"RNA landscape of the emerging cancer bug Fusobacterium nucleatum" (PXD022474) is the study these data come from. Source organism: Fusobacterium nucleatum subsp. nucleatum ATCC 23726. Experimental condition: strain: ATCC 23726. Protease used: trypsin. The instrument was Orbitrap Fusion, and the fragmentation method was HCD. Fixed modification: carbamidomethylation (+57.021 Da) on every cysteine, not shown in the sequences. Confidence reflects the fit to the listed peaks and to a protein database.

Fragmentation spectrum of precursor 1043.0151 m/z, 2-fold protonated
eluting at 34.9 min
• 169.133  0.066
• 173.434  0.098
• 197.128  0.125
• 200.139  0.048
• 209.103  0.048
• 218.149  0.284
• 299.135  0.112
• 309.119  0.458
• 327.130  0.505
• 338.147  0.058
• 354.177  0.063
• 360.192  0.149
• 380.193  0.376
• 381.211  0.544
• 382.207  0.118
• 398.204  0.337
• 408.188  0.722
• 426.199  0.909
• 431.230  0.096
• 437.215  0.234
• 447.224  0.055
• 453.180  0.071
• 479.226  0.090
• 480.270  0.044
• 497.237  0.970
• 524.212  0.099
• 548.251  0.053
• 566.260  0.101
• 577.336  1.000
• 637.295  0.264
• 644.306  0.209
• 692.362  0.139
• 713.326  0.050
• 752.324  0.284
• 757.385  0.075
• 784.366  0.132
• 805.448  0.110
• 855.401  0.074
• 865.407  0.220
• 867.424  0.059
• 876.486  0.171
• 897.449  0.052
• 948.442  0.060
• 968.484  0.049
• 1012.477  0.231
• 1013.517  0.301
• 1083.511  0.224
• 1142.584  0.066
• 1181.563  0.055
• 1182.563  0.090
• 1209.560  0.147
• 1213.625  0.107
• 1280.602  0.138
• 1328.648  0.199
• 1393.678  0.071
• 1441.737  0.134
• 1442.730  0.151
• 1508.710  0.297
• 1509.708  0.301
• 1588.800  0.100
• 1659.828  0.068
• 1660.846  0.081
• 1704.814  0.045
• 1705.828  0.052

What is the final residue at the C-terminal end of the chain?
Residue: lysine (K).

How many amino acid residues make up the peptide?
Its length is 20 residues.

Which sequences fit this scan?
[Gln->pyro-Glu]-QGGTVAFIDAEHALDPVYAK, confident, 99%

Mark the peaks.
169.13 is int(PV-CO), 197.13 is int(PV), 200.14 is y2-H2O, 209.10 is int(HA), 218.15 is y2, 299.14 is a4, 309.12 is b4-H2O, 327.13 is b4, 338.15 is int(AEH), 360.19 is int(PVY), 381.21 is y3, 398.20 is a5, 408.19 is b5-H2O, 426.20 is b5, 431.23 is int(PVYA), 437.22 is int(HALD), 447.22 is int(AFID), 479.23 is b6-H2O, 497.24 is b6, 577.34 is y5, 644.31 is b7, 692.36 is y6, 757.39 is b8, 805.45 is y7, 855.40 is b9-NH3, 876.49 is y8, 1142.58 is y10, 1181.56 is a12, 1209.56 is b12, 1213.63 is y11, 1280.60 is b13, 1328.65 is y12, 1393.68 is b14, 1441.74 is y13, 1442.73 is y13 M+1, 1508.71 is b15, 1509.71 is b15 M+1, 1588.80 is y14, 1659.83 is y15, 1704.81 is b17, 1705.83 is b17 M+1